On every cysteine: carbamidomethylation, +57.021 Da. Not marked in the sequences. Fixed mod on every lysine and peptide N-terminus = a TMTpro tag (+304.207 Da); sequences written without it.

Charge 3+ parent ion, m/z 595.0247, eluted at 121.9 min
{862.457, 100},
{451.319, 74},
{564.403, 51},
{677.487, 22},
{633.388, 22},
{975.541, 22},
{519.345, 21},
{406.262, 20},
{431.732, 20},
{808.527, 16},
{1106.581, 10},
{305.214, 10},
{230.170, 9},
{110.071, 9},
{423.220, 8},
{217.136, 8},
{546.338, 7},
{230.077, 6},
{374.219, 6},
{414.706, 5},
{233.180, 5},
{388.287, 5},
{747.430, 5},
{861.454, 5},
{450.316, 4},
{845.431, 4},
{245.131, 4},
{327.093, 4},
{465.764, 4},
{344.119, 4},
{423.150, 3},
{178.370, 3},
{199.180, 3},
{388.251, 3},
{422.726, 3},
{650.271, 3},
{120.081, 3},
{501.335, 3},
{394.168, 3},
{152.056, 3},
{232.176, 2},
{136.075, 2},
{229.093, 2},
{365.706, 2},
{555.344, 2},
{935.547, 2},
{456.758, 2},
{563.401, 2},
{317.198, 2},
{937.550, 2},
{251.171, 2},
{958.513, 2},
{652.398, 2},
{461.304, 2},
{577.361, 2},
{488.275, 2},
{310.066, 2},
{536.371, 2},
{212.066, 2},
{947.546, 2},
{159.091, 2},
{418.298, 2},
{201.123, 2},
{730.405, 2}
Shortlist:
1) TLNNDIMLIK: 0.70
2) TLNNDIMLLK: 0.25
Peaks accounted for for the first candidate:
* 217.136 = int. IM-28
* 229.093 = int. NN
* 230.077 = int. ND
* 245.131 = int. IM
* 305.214 = tag ion
* 344.119 = int. NND
* 406.262 = b1
* 451.319 = y1
* 501.335 = b2-18
* 519.345 = b2
* 564.403 = y2
* 633.388 = b3
* 677.487 = y3
* 730.405 = b4-17
* 747.430 = b4
* 808.527 = y4
* 845.431 = b5-17
* 862.457 = b5
* 947.546 = a6
* 958.513 = b6-17
* 975.541 = b6
* 1106.581 = b7

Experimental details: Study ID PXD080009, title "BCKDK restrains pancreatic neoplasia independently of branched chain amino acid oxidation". The biological source of the sample is Mus musculus. Mouse pancreas tissue from a KRAS G12D PanIN model was analysed to study the role of BCKDK and BCKDH complex loss in pancreatic neoplasia. Phosphopeptides were enriched and quantified with TMT 16-plex labelling. Sample details: material: pancreas tissue; extract: phosphopeptide enrichment (Fe-NTA). Proteins were cut into peptides with trypsin. MS instrument: Orbitrap Fusion Lumos | fragmentation: HCD.